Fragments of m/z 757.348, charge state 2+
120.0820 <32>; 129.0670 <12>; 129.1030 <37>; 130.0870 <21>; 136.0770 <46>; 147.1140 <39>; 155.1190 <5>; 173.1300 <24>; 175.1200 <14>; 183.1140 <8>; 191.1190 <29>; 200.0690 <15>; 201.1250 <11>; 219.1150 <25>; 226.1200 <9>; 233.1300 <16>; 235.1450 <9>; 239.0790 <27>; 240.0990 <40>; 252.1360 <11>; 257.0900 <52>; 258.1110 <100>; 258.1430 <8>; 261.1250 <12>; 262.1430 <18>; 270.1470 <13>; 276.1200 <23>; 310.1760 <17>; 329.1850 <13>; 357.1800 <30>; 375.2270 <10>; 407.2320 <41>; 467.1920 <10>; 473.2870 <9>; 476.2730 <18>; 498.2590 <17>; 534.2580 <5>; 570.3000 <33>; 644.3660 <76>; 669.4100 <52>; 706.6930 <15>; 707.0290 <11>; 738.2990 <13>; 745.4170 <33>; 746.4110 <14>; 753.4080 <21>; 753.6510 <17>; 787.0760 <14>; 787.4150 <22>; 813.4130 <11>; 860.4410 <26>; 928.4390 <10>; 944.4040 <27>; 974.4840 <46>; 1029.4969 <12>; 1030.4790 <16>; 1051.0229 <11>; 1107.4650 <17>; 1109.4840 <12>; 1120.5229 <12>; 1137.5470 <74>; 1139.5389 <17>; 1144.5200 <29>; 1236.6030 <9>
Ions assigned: y1-H2O at 129.1030 | y1-NH3 at 130.0870 | imm Y at 136.0770 | y1 at 147.1140 | b2 at 200.0690 | b3-H2O at 239.0790 | b3 at 257.0900 | y2 at 310.1760 | y3 at 407.2320 | b5-H2O at 467.1920 | y4 at 570.3000 | y6 at 813.4130 | y7 at 928.4390 | b9 at 944.4040 | y8 at 1029.4969 | b10 at 1107.4650 | y9 at 1144.5200
Putative peptide: [Formyl]-NGGIDTDKDYPYK
How sure: 0.80
Runners-up: nothing close
Neutral mass: 1512.681 Da

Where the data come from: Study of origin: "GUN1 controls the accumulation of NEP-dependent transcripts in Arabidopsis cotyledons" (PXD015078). Sample from Arabidopsis thaliana. Conditions of this sample: strain: Col-0; genotype: wild type; material: seedlings (cotyledons); treatment: lincomycin; time: 6 days after sowing; extract: soluble protein fraction. Protein digestion was performed with trypsin. The data come from Q Exactive.